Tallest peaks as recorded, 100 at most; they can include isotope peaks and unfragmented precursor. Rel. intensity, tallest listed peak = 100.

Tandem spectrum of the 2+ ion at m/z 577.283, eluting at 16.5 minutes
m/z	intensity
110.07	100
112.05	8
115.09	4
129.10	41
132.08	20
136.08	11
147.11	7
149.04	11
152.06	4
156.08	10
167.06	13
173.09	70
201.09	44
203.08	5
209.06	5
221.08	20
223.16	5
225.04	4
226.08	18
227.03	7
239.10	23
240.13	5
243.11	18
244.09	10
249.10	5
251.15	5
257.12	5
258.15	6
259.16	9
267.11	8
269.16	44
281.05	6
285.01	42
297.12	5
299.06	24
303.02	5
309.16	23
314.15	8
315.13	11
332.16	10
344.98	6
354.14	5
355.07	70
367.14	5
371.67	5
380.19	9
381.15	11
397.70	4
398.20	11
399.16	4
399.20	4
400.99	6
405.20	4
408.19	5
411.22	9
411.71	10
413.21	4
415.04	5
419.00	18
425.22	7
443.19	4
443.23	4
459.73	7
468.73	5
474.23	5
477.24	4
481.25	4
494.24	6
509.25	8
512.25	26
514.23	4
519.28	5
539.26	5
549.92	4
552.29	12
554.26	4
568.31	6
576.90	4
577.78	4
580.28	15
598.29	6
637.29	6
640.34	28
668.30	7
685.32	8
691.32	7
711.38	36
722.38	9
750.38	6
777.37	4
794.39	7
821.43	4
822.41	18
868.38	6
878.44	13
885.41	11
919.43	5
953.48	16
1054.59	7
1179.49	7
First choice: AENQAKNEHL
Confidence: confident, 99%
Elemental formula: C47H76N16O18; Theoretical neutral mass: 1152.5523 Da; Measured neutral mass: 1152.551 Da; Residues the ladder does not order: A1-E2, H9-L10
Peak identities:
imm. H 110.07
a2 173.09
y2 269.16
b2 201.09
y6 711.38
y5 640.34
y4 512.25
y7-17 822.41
y8 953.48
b8 885.41
y3 398.20
b3 315.13
internal NEH 381.15
y7-17^2 411.71
y3-18 380.19
y7-18^2 411.22
internal KNEH 509.25
internal NQA 314.15
b8-17 868.38
y4-18 494.24
b3-18 297.12
y2-18 251.15
y8-17^2 468.73
b4 443.19
y8^2 477.24
internal AKNE 443.23
b5 514.23
y7-18 821.43
Another precursor seems to contribute: TTDRYIQQK (2+, m/z 576.80): y1 147.11, b4 474.23, b5 637.29, b6 750.38, b7 878.44

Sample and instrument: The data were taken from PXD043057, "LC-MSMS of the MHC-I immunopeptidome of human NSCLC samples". Sample species: Homo sapiens. The sample: material: lung tumor tissue; clinical group: non-small cell lung carcinoma; extract: MHC class I immunoprecipitation (W6/32), eluted peptides. Digestion enzyme: none used. Measurements were performed with orbitrap as the instrument.